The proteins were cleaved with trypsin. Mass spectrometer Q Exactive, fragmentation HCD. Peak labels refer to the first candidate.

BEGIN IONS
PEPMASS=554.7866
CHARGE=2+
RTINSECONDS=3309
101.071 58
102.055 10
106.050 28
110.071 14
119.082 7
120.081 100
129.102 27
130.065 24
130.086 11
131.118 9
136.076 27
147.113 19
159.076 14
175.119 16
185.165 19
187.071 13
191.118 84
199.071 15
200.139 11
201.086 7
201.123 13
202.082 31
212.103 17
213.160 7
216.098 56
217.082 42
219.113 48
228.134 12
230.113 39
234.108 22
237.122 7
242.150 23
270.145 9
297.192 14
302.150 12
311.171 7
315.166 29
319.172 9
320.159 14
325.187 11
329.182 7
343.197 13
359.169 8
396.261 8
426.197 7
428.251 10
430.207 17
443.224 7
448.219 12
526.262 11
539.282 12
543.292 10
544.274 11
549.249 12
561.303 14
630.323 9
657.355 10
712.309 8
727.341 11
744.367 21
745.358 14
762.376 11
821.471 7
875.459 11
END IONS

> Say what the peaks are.
| m/z | ion |
|---|---|
| 106.050 | y1 +S |
| 234.108 | y2 +Q |
| 219.113 | b2 +AF |
| 320.159 | b3 +T |
| 448.219 | b4 +Q |
| 561.303 | b5 +L |
| 762.376 | b7 +SN |
| 875.459 | b8 +L |
| 216.098 | y2-H2O |
| 217.082 | y2-NH3 |
| 329.182 | y3-H2O |
| 443.224 | y4-H2O |
| 302.150 | b3-H2O |
| 430.207 | b4-H2O |
| 543.292 | b5-H2O |
| 544.274 | b5-NH3 |
| 630.323 | b6-H2O |
| 744.367 | b7-H2O |
| 745.358 | b7-NH3 |
| 191.118 | a2 |
| 200.139 | internal NL-CO |
| 201.123 | internal LS |
| 202.082 | internal SN |
| 212.103 | internal TQ-H2O |
| 228.134 | internal NL |
| 230.113 | internal TQ |
| 242.150 | internal QL |
| 315.166 | internal LSN |
| 325.187 | internal TQL-H2O |
| 343.197 | internal TQL |
| 428.251 | internal LSNL |
| 101.071 | imm(Q) |
| 120.081 | imm(F) |

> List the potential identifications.
AFTQLSNLQS, probability 99%

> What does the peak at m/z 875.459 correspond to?
m/z 875.459 is labelled b8, which refers to the first 8 residues (AFTQLSNL), charge 1+.

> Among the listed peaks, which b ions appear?
b2, b3, b4, b5, b7 and b8.